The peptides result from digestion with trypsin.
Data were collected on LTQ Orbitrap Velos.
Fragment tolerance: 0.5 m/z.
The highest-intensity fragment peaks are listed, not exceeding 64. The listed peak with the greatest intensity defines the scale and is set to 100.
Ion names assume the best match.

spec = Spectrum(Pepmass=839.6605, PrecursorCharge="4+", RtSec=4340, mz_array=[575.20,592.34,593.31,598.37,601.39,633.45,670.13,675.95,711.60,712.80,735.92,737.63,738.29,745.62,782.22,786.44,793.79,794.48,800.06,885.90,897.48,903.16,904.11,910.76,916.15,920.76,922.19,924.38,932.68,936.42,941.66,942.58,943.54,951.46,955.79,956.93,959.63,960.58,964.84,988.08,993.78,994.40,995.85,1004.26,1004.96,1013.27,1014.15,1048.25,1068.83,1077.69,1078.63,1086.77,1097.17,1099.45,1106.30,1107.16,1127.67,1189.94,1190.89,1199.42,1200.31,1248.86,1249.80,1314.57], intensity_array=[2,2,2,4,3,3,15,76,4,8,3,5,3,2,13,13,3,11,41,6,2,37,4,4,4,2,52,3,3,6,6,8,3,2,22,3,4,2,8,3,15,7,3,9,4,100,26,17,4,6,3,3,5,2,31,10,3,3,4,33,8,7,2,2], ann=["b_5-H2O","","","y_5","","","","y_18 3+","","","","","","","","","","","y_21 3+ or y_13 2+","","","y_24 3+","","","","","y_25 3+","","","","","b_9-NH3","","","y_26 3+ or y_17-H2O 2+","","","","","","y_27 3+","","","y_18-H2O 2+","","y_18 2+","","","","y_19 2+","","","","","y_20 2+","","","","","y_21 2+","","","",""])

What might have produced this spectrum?
* VDYNTGPIVWGEPGTNGQHAFYQLIHQGTR, 99%

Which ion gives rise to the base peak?
The peak at m/z 1013.27 belongs to y_18 2+, i.e. the last 18 residues (PGTNGQHAFYQLIHQGTR), charge 2+.

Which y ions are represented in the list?
y5, y18, y19, y20, y21, y24, y25 and y27.

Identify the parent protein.
Glucose-6-phosphate isomerase (GPI, A0A8V0XXA9), residues 373 to 402.

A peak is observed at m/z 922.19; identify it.
m/z 922.19 is assigned as y_25 3+, that is, the last 25 residues (GPIVWGEPGTNGQHAFYQLIHQGTR), charge 3+.